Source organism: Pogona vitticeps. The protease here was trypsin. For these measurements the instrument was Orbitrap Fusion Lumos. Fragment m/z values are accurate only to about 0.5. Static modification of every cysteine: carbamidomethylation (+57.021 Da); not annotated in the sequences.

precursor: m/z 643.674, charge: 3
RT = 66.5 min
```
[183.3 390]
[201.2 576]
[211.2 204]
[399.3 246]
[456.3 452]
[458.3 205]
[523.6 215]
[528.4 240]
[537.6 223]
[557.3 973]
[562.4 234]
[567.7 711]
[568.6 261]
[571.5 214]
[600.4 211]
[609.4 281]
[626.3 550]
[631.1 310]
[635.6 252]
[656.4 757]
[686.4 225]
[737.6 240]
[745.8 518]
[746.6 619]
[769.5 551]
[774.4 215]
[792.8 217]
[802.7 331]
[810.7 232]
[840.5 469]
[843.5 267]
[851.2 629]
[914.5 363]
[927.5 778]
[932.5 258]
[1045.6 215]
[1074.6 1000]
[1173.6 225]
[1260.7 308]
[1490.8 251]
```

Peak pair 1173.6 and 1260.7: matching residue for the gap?
The match is serine (S): gap 87.1, residue mass 87.0.

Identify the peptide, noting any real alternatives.
DLPITESVFSALVTGHSR - 99%

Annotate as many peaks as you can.
201.2 a2 | 211.2 b2-H2O | 399.3 y3 | 456.3 y4 | 537.6 y10(2+) | 557.3 y5 | 567.7 y16(3+) | 631.1 y12(2+) | 656.4 y6 | 686.4 y13-H2O(2+) | 737.6 b14(2+) | 745.8 y14(2+) | 769.5 y7 | 802.7 y15(2+) | 840.5 y8 | 851.2 y16(2+) | 927.5 y9 | 1074.6 y10 | 1173.6 y11 | 1260.7 y12 | 1490.8 y14